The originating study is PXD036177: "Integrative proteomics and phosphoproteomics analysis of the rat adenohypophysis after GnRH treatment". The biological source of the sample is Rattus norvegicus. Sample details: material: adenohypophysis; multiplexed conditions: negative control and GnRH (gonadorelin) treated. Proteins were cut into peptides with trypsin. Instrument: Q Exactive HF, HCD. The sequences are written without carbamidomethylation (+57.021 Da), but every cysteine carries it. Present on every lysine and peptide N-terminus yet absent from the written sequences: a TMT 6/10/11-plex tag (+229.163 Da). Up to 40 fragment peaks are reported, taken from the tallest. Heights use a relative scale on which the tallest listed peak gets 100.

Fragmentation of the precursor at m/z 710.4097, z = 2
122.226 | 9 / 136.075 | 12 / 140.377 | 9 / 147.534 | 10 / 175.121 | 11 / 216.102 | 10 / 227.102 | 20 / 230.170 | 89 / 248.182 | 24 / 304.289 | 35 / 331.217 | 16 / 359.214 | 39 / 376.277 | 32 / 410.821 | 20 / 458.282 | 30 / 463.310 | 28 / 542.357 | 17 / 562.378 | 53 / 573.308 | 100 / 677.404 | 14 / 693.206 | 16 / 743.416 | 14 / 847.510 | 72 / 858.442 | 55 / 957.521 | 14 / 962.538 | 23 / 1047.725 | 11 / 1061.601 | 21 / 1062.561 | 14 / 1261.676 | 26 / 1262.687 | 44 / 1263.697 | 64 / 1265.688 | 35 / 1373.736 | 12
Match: EVDGLDVSK, 99%
Modified residues: only the fixed ones
Elemental formula: C56[13C]8H108N12[15N]2O21
Calculated monoisotopic mass: 1418.8023 Da
Intensity explained: 60%
Cleavages seen: 7 of 8
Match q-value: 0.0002
Marked peaks:
122.226 | 9 (?) / 136.075 | 12 (?) / 140.377 | 9 (?) / 147.534 | 10 (?) / 175.121 | 11 (?) / 216.102 | 10 (?) / 227.102 | 20 (?) / 230.170 | 89 (tag ion) / 248.182 | 24 (?) / 304.289 | 35 (?) / 331.217 | 16 (a(1)) / 359.214 | 39 (b(1)) / 376.277 | 32 (y(1)) / 410.821 | 20 (?) / 458.282 | 30 (b(2)) / 463.310 | 28 (y(2)) / 542.357 | 17 (?) / 562.378 | 53 (y(3)) / 573.308 | 100 (b(3)) / 677.404 | 14 (y(4)) / 693.206 | 16 (?) / 743.416 | 14 (b(5)) / 847.510 | 72 (y(6)) / 858.442 | 55 (b(6)) / 957.521 | 14 (b(7)) / 962.538 | 23 (y(7)) / 1047.725 | 11 (?) / 1061.601 | 21 (y(8)) / 1062.561 | 14 (?) / 1261.676 | 26 (?) / 1262.687 | 44 (?) / 1263.697 | 64 (?) / 1265.688 | 35 (?) / 1373.736 | 12 (?)